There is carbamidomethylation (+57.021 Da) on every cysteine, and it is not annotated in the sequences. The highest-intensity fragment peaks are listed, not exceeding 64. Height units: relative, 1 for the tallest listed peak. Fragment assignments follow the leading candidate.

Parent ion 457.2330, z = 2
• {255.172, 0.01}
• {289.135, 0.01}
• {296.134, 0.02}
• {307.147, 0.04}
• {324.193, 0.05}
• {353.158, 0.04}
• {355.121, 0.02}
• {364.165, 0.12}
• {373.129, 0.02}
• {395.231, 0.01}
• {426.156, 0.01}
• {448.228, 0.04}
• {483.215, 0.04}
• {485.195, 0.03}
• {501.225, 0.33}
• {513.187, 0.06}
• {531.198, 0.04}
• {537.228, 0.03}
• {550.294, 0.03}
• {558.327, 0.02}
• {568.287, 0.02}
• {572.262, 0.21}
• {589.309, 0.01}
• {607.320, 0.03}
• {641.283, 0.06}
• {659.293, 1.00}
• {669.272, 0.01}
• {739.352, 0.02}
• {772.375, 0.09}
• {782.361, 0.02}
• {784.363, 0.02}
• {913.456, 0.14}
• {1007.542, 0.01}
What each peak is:
659.293 → y6
501.225 → y4
572.262 → y5
913.456 → parent
364.165 → y3
772.375 → y7
641.283 → y6-H2O
324.193 → b3-H2O
353.158 → internal-SAHG
483.215 → y4-H2O
448.228 → parent-H2O²⁺
307.147 → y2
607.320 → b6
550.294 → b5
355.121 → internal-HGC
296.134 → internal-SAH
289.135 → y2-H2O
426.156 → internal-AHGC
255.172 → b2
395.231 → b4-H2O
589.309 → b6-H2O
Rank 1: (fo)-IISAHGCK (90%)
PTMs: formylation on the N-terminus; Chemical formula: C38H64N12O12S; Mass error: +3.0 ppm; Explained intensity: 89%; Bond coverage: 6 of 7; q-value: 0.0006; Protein: Sodium/potassium-transporting ATPase subunit alpha-3 (Atp1a3, Q6PIC6); Order not fixed by the main ion series: C7-K8

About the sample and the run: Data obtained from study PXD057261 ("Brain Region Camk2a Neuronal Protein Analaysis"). Sample: Mus musculus. The sample: extract: BONCAT-labelled protein enrichment (DBCO beads). Enzymatic digestion was performed using trypsin. Source instrument: timsTOF Pro.